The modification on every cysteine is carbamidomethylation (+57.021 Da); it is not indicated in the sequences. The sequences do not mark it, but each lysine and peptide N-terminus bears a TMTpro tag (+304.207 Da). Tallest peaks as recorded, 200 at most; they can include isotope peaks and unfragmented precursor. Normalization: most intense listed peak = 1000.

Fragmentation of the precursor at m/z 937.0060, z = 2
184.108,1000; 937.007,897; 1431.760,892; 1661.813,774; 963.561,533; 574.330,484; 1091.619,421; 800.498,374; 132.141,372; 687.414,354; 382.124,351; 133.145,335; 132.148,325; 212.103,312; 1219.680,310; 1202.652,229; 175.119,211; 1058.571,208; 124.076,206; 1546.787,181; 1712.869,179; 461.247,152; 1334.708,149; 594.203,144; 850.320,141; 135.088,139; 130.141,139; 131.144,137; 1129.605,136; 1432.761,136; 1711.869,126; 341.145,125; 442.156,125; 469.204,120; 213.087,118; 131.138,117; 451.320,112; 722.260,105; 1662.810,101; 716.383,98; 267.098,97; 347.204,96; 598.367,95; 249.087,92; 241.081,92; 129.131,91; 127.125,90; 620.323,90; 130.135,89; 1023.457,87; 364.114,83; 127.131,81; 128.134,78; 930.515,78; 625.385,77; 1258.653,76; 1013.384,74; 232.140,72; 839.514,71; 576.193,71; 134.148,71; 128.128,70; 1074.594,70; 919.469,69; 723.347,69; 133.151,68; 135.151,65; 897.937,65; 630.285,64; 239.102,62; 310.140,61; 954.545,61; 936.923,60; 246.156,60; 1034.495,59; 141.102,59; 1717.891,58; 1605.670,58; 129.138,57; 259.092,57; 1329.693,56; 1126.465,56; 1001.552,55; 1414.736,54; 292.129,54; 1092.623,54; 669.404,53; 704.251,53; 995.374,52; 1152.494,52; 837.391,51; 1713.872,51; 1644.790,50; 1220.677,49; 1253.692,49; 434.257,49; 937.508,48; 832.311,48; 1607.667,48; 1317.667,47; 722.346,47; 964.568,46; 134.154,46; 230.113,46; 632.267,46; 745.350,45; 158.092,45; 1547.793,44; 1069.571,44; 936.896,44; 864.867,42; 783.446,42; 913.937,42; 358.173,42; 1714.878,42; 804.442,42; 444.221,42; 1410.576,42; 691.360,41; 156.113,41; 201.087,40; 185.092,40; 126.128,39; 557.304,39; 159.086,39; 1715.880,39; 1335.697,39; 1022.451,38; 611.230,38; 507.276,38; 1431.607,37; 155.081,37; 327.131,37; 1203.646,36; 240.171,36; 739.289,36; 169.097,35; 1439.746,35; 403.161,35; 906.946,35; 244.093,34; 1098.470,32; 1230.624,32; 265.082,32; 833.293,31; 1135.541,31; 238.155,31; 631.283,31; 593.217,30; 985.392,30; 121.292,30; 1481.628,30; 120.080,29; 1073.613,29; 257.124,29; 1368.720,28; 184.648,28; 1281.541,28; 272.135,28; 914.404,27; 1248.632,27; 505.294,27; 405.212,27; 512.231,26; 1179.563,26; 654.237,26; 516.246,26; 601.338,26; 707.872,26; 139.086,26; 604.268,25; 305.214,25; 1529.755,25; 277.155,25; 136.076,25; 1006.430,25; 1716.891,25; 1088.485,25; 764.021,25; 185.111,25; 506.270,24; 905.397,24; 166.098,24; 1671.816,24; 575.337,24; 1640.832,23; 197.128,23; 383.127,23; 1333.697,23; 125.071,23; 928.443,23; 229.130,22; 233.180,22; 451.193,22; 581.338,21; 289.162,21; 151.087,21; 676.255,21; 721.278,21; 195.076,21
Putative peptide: EADAIDDTLSSK
Match probability: 90%
Calculated monoisotopic mass: 1871.9973 Da; Matched intensity: 23%; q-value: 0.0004; Protein: Disheveled-associated activator of morphogenesis 1 (Daam1, Q8BPM0); Location: 667-678; Taxon: Mus musculus; Precursor neutral mass: 1871.997 Da; Stretches of unproven order: none
Identified fragments: tag reporter at 126.128; tag reporter at 127.125; tag reporter at 127.131; tag reporter at 128.128; tag reporter at 128.134; tag reporter at 129.131; tag reporter at 129.138; tag reporter at 130.135; tag reporter at 130.141; tag reporter at 131.138; tag reporter at 131.144; tag reporter at 132.141; tag reporter at 132.148; tag reporter at 133.145; tag reporter at 133.151; tag reporter at 134.148; tag reporter at 134.154; tag reporter at 135.151; cleaved tag at 305.214; b1+ at 434.257; y1+ at 451.320; b2+ at 505.294; b3+ at 620.323; y3+ at 625.385; b4+ at 691.360; b5+ at 804.442; y5+ at 839.514; b6+ at 919.469; prec++ at 937.007; prec++ M+1 at 937.508; y6+ at 954.545; b7+ at 1034.495; y7+ at 1069.571; b8+ at 1135.541; b9-H2O+ at 1230.624; b9+ at 1248.632; y9+ at 1253.692; y10+ at 1368.720; y11+ at 1439.746

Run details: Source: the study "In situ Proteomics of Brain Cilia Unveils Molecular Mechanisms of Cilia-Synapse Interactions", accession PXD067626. Source species: Mus musculus. The protease here was trypsin. Fragmented by HCD.